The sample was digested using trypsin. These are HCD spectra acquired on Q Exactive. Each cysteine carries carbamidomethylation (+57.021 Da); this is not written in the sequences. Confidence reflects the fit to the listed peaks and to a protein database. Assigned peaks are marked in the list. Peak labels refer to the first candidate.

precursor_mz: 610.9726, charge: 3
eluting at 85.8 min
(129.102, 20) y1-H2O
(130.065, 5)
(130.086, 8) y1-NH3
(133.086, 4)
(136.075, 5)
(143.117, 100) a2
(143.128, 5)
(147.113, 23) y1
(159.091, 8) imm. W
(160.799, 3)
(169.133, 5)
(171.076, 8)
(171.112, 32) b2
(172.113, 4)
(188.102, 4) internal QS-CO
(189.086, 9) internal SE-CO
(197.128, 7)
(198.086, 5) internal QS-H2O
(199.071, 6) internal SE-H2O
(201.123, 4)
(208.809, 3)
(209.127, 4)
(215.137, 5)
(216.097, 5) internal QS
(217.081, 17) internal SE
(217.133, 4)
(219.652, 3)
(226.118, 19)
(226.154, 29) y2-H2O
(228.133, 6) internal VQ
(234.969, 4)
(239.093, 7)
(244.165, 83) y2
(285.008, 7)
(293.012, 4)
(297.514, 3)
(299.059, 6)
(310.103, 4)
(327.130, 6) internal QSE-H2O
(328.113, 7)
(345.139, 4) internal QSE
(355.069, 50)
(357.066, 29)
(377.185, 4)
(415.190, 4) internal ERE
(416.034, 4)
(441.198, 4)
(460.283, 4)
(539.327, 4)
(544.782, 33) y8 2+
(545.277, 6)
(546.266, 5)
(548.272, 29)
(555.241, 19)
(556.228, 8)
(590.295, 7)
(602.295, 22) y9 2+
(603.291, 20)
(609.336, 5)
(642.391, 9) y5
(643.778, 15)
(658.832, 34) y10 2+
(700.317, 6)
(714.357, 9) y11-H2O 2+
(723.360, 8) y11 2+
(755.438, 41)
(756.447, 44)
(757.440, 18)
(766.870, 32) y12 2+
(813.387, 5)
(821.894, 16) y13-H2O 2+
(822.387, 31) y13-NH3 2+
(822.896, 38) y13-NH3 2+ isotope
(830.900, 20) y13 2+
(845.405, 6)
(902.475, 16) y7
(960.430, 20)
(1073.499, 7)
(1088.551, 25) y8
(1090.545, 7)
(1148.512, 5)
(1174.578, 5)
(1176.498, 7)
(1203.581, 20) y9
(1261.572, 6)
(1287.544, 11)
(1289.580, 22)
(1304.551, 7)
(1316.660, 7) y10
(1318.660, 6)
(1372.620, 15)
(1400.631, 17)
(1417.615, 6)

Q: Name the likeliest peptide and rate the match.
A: AVQSELDWMERELPK
Posterior probability: 0.99

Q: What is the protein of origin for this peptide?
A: Pleiotropic ABC efflux transporter of multiple drugs (PDR5, P33302), residues 1153 to 1167.

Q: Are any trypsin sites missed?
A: 1 (after R11).

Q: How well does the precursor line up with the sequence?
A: Taking 610.9733 as the calculated m/z, the error equals -1.2 ppm.